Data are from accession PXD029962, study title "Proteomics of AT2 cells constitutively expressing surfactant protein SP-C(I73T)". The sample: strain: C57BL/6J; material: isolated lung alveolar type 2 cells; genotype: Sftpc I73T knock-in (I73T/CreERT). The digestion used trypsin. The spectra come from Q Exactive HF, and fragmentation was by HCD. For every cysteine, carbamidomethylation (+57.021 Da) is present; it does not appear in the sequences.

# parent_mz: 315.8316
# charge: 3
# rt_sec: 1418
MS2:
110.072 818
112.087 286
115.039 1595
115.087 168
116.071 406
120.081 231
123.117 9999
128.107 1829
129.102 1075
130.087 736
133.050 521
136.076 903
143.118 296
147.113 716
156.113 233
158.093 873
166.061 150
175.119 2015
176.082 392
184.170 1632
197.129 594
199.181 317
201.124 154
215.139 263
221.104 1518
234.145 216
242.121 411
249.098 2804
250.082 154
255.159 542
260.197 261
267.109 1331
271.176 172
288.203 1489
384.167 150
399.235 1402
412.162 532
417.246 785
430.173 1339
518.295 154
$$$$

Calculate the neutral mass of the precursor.
The expression (m/z − 1.00728) × 3 evaluates to 944.473 Da.

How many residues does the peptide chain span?
Peptide length = 7 residues.

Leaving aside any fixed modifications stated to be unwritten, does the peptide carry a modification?
Nope.

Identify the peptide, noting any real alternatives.
EHYVELR
Certainty: secure
Could also be: n/a

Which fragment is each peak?
mz,ion
175.119,y1+
288.203,y2+
417.246,y3+
267.109,b2+
430.173,b3+
158.093,y1-NH3+
271.176,y2-NH3+
399.235,y3-H2O+
249.098,b2-H2O+
412.162,b3-H2O+
110.072,Imm-H
112.087,Imm-R-NH3
136.076,Imm-Y

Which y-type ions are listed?
y1, y2 and y3.

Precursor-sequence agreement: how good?
The m/z calculates to 315.8311, so the error is +1.5 ppm.